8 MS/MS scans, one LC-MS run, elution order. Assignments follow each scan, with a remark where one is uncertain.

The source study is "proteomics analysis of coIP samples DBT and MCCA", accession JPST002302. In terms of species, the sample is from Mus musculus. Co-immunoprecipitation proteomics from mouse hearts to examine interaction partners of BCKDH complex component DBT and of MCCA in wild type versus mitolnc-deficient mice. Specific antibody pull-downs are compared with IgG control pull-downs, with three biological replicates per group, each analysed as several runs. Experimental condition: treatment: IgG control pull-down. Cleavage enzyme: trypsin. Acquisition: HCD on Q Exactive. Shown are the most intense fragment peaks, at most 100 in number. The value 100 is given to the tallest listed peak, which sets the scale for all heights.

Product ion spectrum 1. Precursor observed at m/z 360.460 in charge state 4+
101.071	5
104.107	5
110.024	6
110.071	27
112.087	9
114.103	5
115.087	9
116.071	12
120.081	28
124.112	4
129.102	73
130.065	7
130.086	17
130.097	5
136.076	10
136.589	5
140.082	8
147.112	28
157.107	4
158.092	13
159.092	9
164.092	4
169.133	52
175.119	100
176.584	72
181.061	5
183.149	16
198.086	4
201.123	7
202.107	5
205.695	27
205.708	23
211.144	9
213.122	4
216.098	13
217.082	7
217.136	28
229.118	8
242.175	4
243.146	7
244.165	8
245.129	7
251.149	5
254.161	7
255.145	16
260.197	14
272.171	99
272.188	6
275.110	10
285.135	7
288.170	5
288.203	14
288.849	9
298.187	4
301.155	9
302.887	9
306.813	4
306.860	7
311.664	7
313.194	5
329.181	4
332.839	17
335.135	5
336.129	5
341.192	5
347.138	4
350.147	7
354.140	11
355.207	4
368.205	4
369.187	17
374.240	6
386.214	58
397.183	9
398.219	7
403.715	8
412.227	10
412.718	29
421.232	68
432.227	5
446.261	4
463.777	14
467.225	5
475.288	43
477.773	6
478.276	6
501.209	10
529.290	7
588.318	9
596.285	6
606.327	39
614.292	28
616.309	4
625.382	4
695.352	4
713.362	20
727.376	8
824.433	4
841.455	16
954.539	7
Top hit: KVLFHTDLVNPR [99%]
Explained intensity: 44%
Stretches of unproven order: K1-V2, L3-H5, T6-D7
Assignments:
175.12,y1
272.17,y2
421.23,b7^2
386.21,y3
606.33,y10^2
412.72,b7-NH3^2
120.08,imm. F
110.07,imm. H
369.19,y3-NH3
255.15,y2-NH3
841.46,b7
158.09,y1-NH3
354.14,int. HTD
412.23,b7-H2O^2
501.21,int. FHTD
211.14,b2-NH3
112.09,imm. R-NH3
398.22,int. LFH
243.15,y4^2
954.54,b8
254.16,y2-H2O
478.28,b8^2 isotope
477.77,b8^2
313.19,b5^2
136.59,y2^2
336.13,int. HTD-H2O
467.23,int. HTDL
625.38,b5
824.43,b7-NH3
355.21,b6-NH3^2
157.11,y1-H2O
368.21,y3-H2O

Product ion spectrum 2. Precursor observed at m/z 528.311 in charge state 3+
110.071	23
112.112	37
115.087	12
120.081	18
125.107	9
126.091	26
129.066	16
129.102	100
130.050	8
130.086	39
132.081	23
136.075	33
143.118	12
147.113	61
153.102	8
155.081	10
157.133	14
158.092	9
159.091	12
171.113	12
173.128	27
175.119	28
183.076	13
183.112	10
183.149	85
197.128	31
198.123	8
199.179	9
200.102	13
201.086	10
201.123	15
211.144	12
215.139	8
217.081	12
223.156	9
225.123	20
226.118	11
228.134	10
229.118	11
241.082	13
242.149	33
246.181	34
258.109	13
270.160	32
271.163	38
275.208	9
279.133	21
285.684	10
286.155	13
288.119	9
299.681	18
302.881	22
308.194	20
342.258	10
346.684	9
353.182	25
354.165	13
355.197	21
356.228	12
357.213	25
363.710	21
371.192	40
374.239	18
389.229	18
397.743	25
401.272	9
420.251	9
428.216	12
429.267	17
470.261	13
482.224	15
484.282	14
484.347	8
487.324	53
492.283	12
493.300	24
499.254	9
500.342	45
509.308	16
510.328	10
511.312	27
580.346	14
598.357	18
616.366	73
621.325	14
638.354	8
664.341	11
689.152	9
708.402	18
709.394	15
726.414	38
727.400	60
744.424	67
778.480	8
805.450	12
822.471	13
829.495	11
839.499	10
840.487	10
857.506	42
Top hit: (+42.01)-KKVEAQLQELQVK [55%] or K(+42.01)KVEAQLQELQVK [35%] or KK(+42.01)VEAQLQELQVK [5%]
Same sequence; the site is what is uncertain.
From protein: Myosin-9 (Myh9, Q8VDD5)
Assignments (best match):
129.10,y1-H2O
616.37,y5
744.42,y6
147.11,y1
727.40,y6-NH3
487.32,y4
857.51,y7
371.19,int. LQE
130.09,y1-NH3
726.41,b6
246.18,y2
353.18,int. LQE-H2O
357.21,y3-NH3
355.20,b6-NH3^2
363.71,b6^2
374.24,y3
598.36,b5
299.68,b5^2
708.40,b6-H2O
509.31,b4-H2O
709.39,b6-NH3
484.28,b8^2
580.35,b5-H2O
470.26,int. ELQV
822.47,b7-NH3
356.23,y3-H2O
428.22,int. VEAQ
171.11,b1
143.12,a1
840.49,y7-NH3
839.50,b7
499.25,int. QLQE
420.25,b7^2

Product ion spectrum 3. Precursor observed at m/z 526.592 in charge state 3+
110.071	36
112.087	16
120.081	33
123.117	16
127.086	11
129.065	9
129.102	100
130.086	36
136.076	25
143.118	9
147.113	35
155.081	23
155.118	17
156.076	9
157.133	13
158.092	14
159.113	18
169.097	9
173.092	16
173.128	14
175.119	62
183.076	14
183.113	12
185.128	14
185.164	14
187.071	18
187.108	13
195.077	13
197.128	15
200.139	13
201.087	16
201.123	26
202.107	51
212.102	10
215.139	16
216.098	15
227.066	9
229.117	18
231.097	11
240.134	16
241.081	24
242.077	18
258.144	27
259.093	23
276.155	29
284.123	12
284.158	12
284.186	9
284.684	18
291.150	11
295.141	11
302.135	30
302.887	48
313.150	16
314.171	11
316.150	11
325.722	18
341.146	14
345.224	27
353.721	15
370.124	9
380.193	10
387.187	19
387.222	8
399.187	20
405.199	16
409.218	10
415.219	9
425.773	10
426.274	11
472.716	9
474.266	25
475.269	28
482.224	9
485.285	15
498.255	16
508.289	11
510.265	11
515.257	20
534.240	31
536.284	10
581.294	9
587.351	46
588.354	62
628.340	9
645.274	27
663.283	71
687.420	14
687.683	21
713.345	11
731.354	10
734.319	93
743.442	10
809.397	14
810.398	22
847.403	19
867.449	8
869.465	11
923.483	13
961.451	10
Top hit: VSDLTTNLAEEEEK [99%]
Explained intensity: 34%
From protein: Myosin-11 (Myh11, O08638)
Stretches of unproven order: V1-S2
Assignments:
129.10,y1-H2O
734.32,y6
663.28,y5
130.09,y1-NH3
147.11,y1
534.24,y4
302.14,b3
276.16,y2
258.14,y2-H2O
645.27,y5-H2O
847.40,y7
387.19,y3-H2O
159.11,a2
405.20,y3
498.26,b5-H2O
187.11,b2
284.12,b3-H2O
316.15,int. SDL
713.35,b7-H2O
314.17,int. LAE
731.35,b7
961.45,y8
169.10,b2-H2O
415.22,b4
472.72,y8-NH3^2
387.22,a4

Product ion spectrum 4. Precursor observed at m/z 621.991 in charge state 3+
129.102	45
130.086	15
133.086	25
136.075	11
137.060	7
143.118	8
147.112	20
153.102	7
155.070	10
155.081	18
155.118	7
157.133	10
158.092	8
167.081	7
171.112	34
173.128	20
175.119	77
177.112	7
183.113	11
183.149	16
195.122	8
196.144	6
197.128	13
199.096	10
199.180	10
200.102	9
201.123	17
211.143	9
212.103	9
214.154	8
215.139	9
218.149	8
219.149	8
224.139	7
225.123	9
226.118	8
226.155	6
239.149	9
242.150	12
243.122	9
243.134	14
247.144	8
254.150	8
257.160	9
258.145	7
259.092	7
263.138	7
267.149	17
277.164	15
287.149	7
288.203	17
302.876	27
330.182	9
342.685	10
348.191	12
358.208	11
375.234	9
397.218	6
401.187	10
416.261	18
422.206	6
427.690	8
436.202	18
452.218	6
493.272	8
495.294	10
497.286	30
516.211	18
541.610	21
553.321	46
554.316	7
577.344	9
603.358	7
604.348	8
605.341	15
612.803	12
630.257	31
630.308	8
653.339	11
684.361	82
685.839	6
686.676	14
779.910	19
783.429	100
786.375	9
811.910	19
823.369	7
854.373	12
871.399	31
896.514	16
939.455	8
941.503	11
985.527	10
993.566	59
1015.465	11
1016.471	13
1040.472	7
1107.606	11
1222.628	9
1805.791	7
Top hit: (+42.01)-KAPGVM(+15.99)DNPLVMHQLR [99%]
Explained intensity: 56%
From protein: Myosin-6 (Myh6, Q02566)
Stretches of unproven order: P3-V5
Assignments:
783.43,y6
684.36,y5
175.12,y1
993.57,y8
553.32,y4
171.11,b1
871.40,b8
630.26,int. PGVM(+15.99)DN
497.29,y8^2
541.61,y14^3
779.91,y14-CH4SO^2
811.91,y14^2
155.08,int. PG
416.26,y3
436.20,b8^2
516.21,int. PGVM(+15.99)D
288.20,y2
183.15,int. PL-CO
896.51,y7
277.16,y4^2
242.15,b2
854.37,b8-NH3
1107.61,y9
401.19,int. PGVM(+15.99)
342.69,y5^2
495.29,b5
1222.63,y10
211.14,int. PL
225.12,b2-NH3
212.10,int. NP
158.09,y1-NH3
143.12,a1
254.15,int. PGV
214.15,a2
226.12,int. APG
427.69,b8-NH3^2
224.14,b2-H2O

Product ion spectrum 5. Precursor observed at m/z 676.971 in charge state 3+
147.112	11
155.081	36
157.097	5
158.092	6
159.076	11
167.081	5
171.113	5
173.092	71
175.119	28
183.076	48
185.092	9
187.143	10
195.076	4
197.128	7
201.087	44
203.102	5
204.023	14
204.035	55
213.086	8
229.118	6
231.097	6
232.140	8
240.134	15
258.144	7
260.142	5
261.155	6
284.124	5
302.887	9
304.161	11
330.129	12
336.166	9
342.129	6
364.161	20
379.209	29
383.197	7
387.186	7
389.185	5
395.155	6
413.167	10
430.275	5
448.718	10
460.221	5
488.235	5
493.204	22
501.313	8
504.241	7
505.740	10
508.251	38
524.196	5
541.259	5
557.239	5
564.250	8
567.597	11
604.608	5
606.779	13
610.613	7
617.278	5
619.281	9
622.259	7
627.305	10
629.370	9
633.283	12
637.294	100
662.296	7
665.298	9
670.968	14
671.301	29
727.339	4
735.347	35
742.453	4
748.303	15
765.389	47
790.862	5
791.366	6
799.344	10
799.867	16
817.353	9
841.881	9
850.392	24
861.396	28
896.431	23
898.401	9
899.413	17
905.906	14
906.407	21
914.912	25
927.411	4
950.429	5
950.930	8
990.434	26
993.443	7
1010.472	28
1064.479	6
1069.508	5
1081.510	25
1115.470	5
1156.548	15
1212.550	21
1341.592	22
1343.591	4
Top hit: (+42.01)-SAETEKEMANMKEEFGR [99%]
Explained intensity: 65%
From protein: Myosin-6 (Myh6, Q02566)
Stretches of unproven order: none
Assignments:
637.29,y5
173.09,a2
183.08,b2-H2O
765.39,y6
201.09,b2
508.25,y4
735.35,y12^2
671.30,y11^2
379.21,y3
175.12,y1
1010.47,y8
914.91,y15^2
1081.51,y9
850.39,y14^2
896.43,y7
1341.59,y11
1212.55,y10
906.41,y15-NH3^2
799.87,y13^2
240.13,int. EK-H2O
670.97,p-H2O^3
905.91,y15-H2O^2
606.78,y10^2
330.13,b3
799.34,b7-H2O
505.74,y8^2
413.17,b4-H2O
448.72,y7^2
619.28,y5-H2O
817.35,b7
841.88,y14-NH3^2
950.93,y16^2 isotope
213.09,int. ET-H2O
232.14,y2
993.44,y8-NH3
383.20,y6^2
662.30,y11-H2O^2
258.14,int. EK
387.19,int. EKE
231.10,int. ET
1064.48,y9-NH3
791.37,y13-H2O^2 isotope
158.09,y1-NH3
541.26,y9^2
460.22,int. KEMA
488.24,int. ETEK
260.14,int. MK
389.19,int. KEM
950.43,y16^2
203.10,int. ET-CO
790.86,y13-H2O^2
1115.47,b10-H2O

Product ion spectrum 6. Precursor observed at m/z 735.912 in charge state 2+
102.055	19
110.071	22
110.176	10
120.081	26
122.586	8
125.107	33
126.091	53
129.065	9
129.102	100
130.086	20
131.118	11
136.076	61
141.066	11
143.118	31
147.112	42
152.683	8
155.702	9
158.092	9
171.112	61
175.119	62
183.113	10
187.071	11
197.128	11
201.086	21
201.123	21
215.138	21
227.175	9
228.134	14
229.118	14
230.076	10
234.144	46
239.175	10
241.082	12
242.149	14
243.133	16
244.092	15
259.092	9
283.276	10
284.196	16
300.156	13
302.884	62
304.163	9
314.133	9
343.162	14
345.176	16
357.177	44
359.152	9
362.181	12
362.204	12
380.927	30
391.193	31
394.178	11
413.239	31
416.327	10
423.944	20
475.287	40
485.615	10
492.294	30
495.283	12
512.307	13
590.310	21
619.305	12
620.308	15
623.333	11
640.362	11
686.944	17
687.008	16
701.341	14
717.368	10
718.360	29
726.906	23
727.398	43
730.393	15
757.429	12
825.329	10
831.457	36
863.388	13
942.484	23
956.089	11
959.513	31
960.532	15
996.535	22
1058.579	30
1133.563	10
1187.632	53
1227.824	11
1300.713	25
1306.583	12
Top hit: (+42.01)-KLEVQLQDLQSK [75%] or K(+42.01)LEVQLQDLQSK [20%]
Same sequence; the site is what is uncertain.
From protein: Myosin-11 (Myh11, O08638)
Assignments (best match):
129.10,y1-H2O
171.11,b1
1187.63,y10
234.14,y2
357.18,int. EVQ
727.40,p-NH3^2
147.11,y1
475.29,y4
831.46,y7
959.51,y8
413.24,b3
143.12,a1
1058.58,y9
1300.71,y11
942.48,y8-NH3
726.91,p-H2O^2
996.54,b8
590.31,y5
130.09,y1-NH3
102.06,imm. E
345.18,y3-NH3
284.20,b2
701.34,y6-NH3
512.31,b4
362.20,y3
495.28,b4-NH3
640.36,b5
623.33,b5-NH3

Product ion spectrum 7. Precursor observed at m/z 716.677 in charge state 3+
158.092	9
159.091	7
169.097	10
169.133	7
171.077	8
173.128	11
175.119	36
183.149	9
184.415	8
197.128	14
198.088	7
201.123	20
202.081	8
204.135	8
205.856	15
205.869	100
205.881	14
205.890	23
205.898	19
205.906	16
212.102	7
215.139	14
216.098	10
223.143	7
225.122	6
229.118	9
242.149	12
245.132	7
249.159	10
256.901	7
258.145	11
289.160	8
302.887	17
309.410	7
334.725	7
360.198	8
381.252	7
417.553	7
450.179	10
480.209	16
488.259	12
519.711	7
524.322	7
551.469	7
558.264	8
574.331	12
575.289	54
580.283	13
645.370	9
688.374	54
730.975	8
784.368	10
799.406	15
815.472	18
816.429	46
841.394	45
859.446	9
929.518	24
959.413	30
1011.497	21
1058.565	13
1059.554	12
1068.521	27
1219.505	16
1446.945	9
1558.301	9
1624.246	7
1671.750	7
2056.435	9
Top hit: K(+42.01)MEGDLNEMEIQLSQANR [55%] or (+42.01)-KMEGDLNEMEIQLSQANR [40%]
Same sequence; the site is what is uncertain.
Assignments (best match):
575.29,y5
688.37,y6
816.43,y7
175.12,y1
959.41,b8
929.52,y8
480.21,b8^2
1219.51,b10
799.41,y7-NH3
1058.57,y9
488.26,y4
216.10,b3^2
158.09,y1-NH3
360.20,y3
289.16,y2
558.26,y5-NH3

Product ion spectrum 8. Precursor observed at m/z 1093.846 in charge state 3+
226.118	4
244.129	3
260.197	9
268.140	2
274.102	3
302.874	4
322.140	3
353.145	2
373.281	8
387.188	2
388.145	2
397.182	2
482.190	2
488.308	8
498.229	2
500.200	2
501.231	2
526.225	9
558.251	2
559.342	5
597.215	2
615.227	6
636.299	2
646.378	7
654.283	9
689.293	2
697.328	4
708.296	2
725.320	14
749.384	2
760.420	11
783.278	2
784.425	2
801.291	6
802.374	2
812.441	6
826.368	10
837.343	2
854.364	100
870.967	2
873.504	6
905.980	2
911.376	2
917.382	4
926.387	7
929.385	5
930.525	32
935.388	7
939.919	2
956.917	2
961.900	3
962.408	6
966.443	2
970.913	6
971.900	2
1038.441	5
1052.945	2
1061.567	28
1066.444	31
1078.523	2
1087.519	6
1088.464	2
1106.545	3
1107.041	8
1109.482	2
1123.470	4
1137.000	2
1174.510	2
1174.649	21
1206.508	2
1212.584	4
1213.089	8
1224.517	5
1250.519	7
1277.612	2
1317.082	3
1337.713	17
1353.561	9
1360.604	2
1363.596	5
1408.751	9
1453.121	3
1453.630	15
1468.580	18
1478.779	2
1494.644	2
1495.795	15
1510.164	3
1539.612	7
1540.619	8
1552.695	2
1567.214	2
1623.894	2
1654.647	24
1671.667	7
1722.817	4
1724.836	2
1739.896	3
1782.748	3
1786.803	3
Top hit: (-17.03)-QREEQAEPDGTEVADKAGYLM(+15.99)GLNSAEMLK [60%] or (-17.03)-QREEQAEPDGTEVADKAGYLMGLNSAEM(+15.99)LK [25%]
Same sequence; the site is what is uncertain.
From protein: Myosin, heavy polypeptide 13, skeletal muscle (Myh13, B1AR69)
Assignments (best match):
854.36,b7
1066.44,b9
725.32,b6
826.37,a7
260.20,y2
526.23,b4
1353.56,b12
654.28,b5
1224.52,b11
697.33,a6
1123.47,b10
274.10,int. DGT
387.19,int. GTEV
708.30,b6-NH3
1206.51,b11-H2O
268.14,b2
498.23,a4
397.18,b3
500.20,int. PDGTE
1567.21,b29^2
837.34,b7-NH3